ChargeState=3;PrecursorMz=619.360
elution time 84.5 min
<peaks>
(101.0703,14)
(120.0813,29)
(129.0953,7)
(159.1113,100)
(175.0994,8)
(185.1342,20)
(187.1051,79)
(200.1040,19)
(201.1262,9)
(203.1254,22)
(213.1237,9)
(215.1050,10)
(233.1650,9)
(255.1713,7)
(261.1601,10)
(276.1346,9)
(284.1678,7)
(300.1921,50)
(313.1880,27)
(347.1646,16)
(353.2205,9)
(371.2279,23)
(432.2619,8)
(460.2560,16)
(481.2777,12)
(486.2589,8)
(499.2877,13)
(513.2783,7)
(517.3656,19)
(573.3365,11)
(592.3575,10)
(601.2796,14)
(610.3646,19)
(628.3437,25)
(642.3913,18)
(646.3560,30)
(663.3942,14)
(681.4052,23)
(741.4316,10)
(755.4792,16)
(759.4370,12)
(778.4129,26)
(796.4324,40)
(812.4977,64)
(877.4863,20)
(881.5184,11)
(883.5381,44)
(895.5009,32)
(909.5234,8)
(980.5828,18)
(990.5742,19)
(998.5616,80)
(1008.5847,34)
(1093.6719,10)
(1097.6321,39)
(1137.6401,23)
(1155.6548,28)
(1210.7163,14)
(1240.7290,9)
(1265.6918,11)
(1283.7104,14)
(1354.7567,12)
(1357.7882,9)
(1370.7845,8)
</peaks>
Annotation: 101.0703 -> immonium Q, 120.0813 -> immonium F, 159.1113 -> a2, 187.1051 -> b2, 200.1040 -> internal AQ, 233.1650 -> internal FL-28, 261.1601 -> internal FL, 276.1346 -> internal QF, 300.1921 -> b3, 313.1880 -> y6-17(2+), 353.2205 -> b4-18, 371.2279 -> b4, 460.2560 -> internal LAQF, 481.2777 -> b5-18, 499.2877 -> b5, 628.3437 -> b6-18, 642.3913 -> y6, 646.3560 -> b6, 741.4316 -> b7-18, 755.4792 -> y7, 759.4370 -> b7, 812.4977 -> y8, 883.5381 -> y9, 998.5616 -> y10, 1097.6321 -> y11, 1210.7163 -> y12, 1357.7882 -> y13, 1370.7845 -> b13
Best match: SVLAQFLVDAGIRPVSIA
Probability: 99%
Close rivals: none in contention
PTMs: none
Theoretical neutral mass: 1855.0567 Da
Backbone bonds with an ion: 12 of 17
Peptide ends: one end was not made by the enzyme

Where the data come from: Protease for the digest: trypsin.